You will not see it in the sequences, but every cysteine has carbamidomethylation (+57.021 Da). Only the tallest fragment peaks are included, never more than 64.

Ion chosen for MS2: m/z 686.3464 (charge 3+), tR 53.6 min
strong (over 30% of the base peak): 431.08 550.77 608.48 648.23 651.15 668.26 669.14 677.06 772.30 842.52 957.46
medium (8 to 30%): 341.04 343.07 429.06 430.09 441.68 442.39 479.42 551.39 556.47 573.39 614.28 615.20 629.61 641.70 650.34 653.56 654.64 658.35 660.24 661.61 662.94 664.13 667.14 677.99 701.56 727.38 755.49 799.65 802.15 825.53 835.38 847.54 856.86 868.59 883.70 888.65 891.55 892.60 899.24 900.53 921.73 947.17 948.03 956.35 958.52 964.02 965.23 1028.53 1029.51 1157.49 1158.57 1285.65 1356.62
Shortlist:
* DINRDIDDAEQAKLNAQK | 99%
PTMs: none
Formula: C84H141N27O33
Calculated monoisotopic mass: 2056.0185 Da
Matched intensity: 39%
Bonds covered: 11 of 17
Precursor neutral mass: 2056.017 Da
Residues whose order the peaks leave open: I2-D5, N15-K18
Annotation:
mz,ion
479.42,b8++
550.77,y10++
573.39,y5
608.48,y11++
614.28,b5
648.23,y17+++
701.56,y6
727.38,b6
755.49,y7-NH3
772.30,y7
799.65,b14++
842.52,b7
847.54,b15-H2O++
900.53,y8
947.17,b17-H2O++
957.46,b8
958.52,b8 M+1
1028.53,b9
1157.49,b10
1158.57,b10 M+1
1285.65,b11
1356.62,b12

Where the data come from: The biological material was derived from Staphylococcus aureus subsp. aureus str. Newman. Sample details: strain: Newman; material: cells; medium: chemically defined medium without methionine; treatment: methionine addition after methionine deprivation; dose: 10 mM methionine; time: 240 min after methionine addition; method: Orbitrap Elite, label-free. Proteins were subjected to digestion with trypsin. Dissociation method: CID. The fragment scans are low resolution (about ±0.5 m/z).